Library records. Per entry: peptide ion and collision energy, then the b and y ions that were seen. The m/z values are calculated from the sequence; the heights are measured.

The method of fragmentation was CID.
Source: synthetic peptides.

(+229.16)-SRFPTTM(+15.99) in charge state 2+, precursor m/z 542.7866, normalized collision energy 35
[166.05, 0.07] [y1]
[267.10, 0.24] [y2]
[317.20, 0.06] [b1]
[359.22, 0.04] [b4^2]
[368.15, 0.22] [y3]
[384.69, 0.08] [y6^2]
[409.74, 0.25] [b5^2]
[460.26, 0.94] [b6^2]
[465.20, 1.00] [y4]
[473.30, 0.29] [b2]
[612.27, 0.15] [y5]
[620.37, 0.25] [b3]
[768.37, 0.04] [y6]
[818.47, 0.05] [b5]
[919.52, 0.13] [b6]

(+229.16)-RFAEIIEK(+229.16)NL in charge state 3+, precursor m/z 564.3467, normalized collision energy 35
[246.14, 0.04] [y2]
[302.69, 0.07] [b3^2]
[367.21, 0.93] [b4^2]
[386.27, 0.07] [b1]
[423.27, 0.43] [y5^2]
[479.81, 0.04] [y6^2]
[480.30, 0.54] [b6^2]
[533.34, 0.04] [b2]
[544.82, 1.00] [b7^2]
[603.40, 0.57] [y3]
[604.38, 0.18] [b3]
[723.45, 0.54] [b8^2]
[732.45, 0.82] [y4]
[733.42, 0.36] [b4]
[780.47, 0.18] [b9^2]
[845.53, 0.29] [y5]
[846.50, 0.39] [b5]
[958.61, 0.21] [y6]
[959.59, 0.14] [b6]
[1088.63, 0.07] [b7]

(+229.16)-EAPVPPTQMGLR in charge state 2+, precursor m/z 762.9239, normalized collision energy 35
[345.22, 0.02] [y3]
[359.21, 0.45] [b1]
[430.25, 0.47] [b2]
[450.24, 0.05] [y8^2]
[476.26, 0.02] [y4]
[527.30, 0.18] [b3]
[548.30, 0.05] [y10^2]
[583.82, 0.02] [y11^2]
[604.32, 0.03] [y5]
[626.37, 0.80] [b4]
[705.37, 0.04] [y6]
[723.42, 0.05] [b5]
[802.42, 0.08] [y7]
[820.48, 0.01] [b6]
[899.48, 0.95] [y8]
[921.52, 0.03] [b7]
[998.55, 0.08] [y9]
[1049.58, 0.04] [b8]
[1095.60, 1.00] [y10]
[1166.64, 0.41] [y11]
[1180.62, 0.04] [b9]
[1237.64, 0.03] [b10]
[1350.73, 0.08] [b11]

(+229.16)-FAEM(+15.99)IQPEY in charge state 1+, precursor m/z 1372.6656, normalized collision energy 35
[448.28, 0.04] [b2]
[577.32, 0.23] [b3]
[724.35, 0.15] [b4]
[837.44, 0.23] [b5]
[965.50, 1.00] [b6]
[1062.55, 0.02] [b7]
[1191.59, 0.22] [b8]

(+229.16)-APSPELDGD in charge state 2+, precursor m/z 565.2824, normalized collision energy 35
[191.07, 0.11] [y2]
[301.21, 0.21] [b1]
[306.09, 0.30] [y3]
[419.18, 0.30] [y4]
[485.29, 1.00] [b3]
[548.22, 0.60] [y5]
[582.34, 0.03] [b4]
[645.27, 0.92] [y6]
[711.39, 0.98] [b5]
[732.30, 0.11] [y7]
[824.47, 0.81] [b6]
[829.36, 0.17] [y8]
[939.50, 0.52] [b7]

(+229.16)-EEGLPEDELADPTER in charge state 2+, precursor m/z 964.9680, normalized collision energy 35
[359.21, 0.04] [b1]
[488.26, 0.09] [b2]
[502.26, 0.92] [y4]
[545.28, 0.13] [b3]
[617.29, 0.02] [y5]
[658.36, 0.26] [b4]
[688.33, 0.01] [y6]
[801.41, 0.05] [y7]
[884.46, 0.05] [b6]
[930.45, 0.22] [y8]
[999.48, 0.30] [b7]
[1045.48, 0.05] [y9]
[1128.53, 0.07] [b8]
[1241.61, 0.04] [b9]
[1271.57, 0.25] [y11]
[1312.65, 0.05] [b10]
[1384.66, 0.01] [y12]
[1427.67, 1.00] [b11]
[1441.68, 0.08] [y13]
[1570.72, 0.03] [y14]
[1754.82, 0.03] [b14]

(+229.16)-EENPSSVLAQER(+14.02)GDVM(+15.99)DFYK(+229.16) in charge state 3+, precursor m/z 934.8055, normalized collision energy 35
[359.21, 0.09] [b1]
[376.28, 0.13] [y1]
[488.26, 0.16] [b2]
[539.34, 0.08] [y2]
[602.30, 0.19] [b3]
[686.41, 0.92] [y3]
[695.36, 0.10] [y9^2]
[699.35, 0.02] [b4]
[759.88, 0.01] [y10^2]
[786.38, 0.05] [b5]
[792.41, 0.15] [b12^2]
[801.43, 0.07] [y4]
[820.93, 0.04] [b13^2]
[823.91, 0.03] [y11^2]
[859.42, 0.06] [y12^2]
[873.42, 0.08] [b6]
[878.44, 1.00] [b14^2]
[915.97, 0.29] [y13^2]
[948.47, 0.03] [y5]
[965.50, 0.02] [y14^2]
[972.48, 0.10] [b7]
[1001.49, 0.05] [b16^2]
[1009.02, 0.04] [y15^2]
[1047.54, 0.19] [y6]
[1052.53, 0.05] [y16^2]
[1059.00, 0.91] [b17^2]
[1085.57, 0.11] [b8]
[1101.06, 0.18] [y17^2]
[1132.54, 0.07] [b18^2]
[1156.60, 0.13] [b9]
[1158.08, 0.14] [y18^2]
[1162.57, 0.03] [y7]
[1214.07, 0.10] [b19^2]
[1219.59, 0.07] [y8]
[1222.60, 0.10] [y19^2]
[1284.66, 0.08] [b10]
[1413.71, 0.11] [b11]
[1755.87, 0.01] [b14]